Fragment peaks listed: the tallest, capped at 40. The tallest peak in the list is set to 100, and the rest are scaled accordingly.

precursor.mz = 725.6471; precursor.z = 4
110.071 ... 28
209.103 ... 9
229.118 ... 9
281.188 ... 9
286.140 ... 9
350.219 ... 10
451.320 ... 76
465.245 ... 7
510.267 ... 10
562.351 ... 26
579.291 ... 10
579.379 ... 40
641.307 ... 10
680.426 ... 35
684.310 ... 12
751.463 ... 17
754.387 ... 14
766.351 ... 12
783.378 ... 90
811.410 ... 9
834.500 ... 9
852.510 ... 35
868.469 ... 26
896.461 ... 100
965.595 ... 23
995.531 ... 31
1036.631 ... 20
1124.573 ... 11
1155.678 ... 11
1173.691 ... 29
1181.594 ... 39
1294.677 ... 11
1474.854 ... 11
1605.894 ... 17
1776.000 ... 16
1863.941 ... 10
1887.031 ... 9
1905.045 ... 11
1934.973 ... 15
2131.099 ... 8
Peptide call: VIHDNFGIVEGLMTTVHAITATQK(+304.21) (prob. 99%)
Modified residues: a TMTpro tag on K24
Chemical formula: C123[13C]7H212N32[15N]2O38S
Calculated mass: 2898.5598 Da
Precursor mass error: -0.2 ppm
Explained intensity: 93%
Bond coverage: 18 of 23
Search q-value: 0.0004
Assignments:
110.071 ... 28 [imm. H]
209.103 ... 9 [HA internal]
229.118 ... 9 [VE internal]
281.188 ... 9 [n/a]
286.140 ... 9 [VEG internal]
350.219 ... 10 [b_3]
451.320 ... 76 [y_1]
465.245 ... 7 [b_4]
510.267 ... 10 [n/a]
562.351 ... 26 [y_2-NH3]
579.291 ... 10 [b_5]
579.379 ... 40 [y_2]
641.307 ... 10 [n/a]
680.426 ... 35 [y_3]
684.310 ... 12 [n/a]
751.463 ... 17 [y_4]
754.387 ... 14 [n/a]
766.351 ... 12 [b_7-NH3]
783.378 ... 90 [b_7]
811.410 ... 9 [n/a]
834.500 ... 9 [y_5-H2O]
852.510 ... 35 [y_5]
868.469 ... 26 [a_8]
896.461 ... 100 [b_8]
965.595 ... 23 [y_6]
995.531 ... 31 [b_9]
1036.631 ... 20 [y_7]
1124.573 ... 11 [b_10]
1155.678 ... 11 [y_8-H2O]
1173.691 ... 29 [y_8]
1181.594 ... 39 [b_11]
1294.677 ... 11 [b_12]
1474.854 ... 11 [y_11]
1605.894 ... 17 [y_12]
1776.000 ... 16 [y_14]
1863.941 ... 10 [b_17]
1887.031 ... 9 [y_15-H2O]
1905.045 ... 11 [y_15]
1934.973 ... 15 [b_18]
2131.099 ... 8 [b_20-H2O]

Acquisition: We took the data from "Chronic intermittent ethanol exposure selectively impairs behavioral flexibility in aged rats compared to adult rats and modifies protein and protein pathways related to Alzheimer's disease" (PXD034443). The origin of the sample is Rattus norvegicus. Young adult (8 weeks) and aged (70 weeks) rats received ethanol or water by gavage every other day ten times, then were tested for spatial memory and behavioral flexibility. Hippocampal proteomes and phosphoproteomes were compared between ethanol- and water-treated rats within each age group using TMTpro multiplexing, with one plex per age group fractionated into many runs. Sample conditions: material: hippocampus; time: young adult (8 weeks old at start); tmt mix: ethanol gavage and water gavage rats; fraction: 22. Protein digestion was performed with trypsin. For these measurements the instrument was Q Exactive HF.